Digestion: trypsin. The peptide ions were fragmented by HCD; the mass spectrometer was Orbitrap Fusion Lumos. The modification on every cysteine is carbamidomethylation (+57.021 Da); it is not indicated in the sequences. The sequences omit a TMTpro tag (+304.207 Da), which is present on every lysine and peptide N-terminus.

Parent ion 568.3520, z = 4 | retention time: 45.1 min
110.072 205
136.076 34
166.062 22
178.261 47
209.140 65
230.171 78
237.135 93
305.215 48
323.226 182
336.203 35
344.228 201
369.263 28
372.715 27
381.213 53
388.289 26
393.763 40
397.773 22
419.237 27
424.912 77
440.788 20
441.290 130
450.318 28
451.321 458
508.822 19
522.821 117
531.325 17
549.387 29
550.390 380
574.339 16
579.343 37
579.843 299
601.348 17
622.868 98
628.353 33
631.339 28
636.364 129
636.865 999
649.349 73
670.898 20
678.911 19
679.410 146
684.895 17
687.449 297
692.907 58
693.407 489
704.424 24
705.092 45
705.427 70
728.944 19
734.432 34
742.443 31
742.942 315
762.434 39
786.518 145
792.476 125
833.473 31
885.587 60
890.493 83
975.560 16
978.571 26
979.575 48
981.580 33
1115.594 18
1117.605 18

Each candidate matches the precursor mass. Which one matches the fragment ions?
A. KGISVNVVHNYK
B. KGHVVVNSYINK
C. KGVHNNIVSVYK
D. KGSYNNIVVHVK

Chosen: D (KGSYNNIVVHVK).

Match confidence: 0.99
Peak identities:
- 110.072: imm. H
- 136.076: imm. Y
- 209.140: internal VH-CO
- 237.135: internal VH
- 305.215: cleaved tag
- 336.203: internal VVH
- 344.228: y3++
- 369.263: b1++
- 393.763: y4++
- 397.773: b2++
- 441.290: b3++
- 451.321: y1
- 522.821: b4++
- 550.390: y2
- 574.339: b10+++
- 579.843: b5++
- 628.353: b6-NH3++
- 636.865: b6++
- 684.895: b7-NH3++
- 687.449: y3
- 693.407: b7++
- 734.432: b8-NH3++
- 742.942: b8++
- 786.518: y4
- 792.476: b9++
- 885.587: y5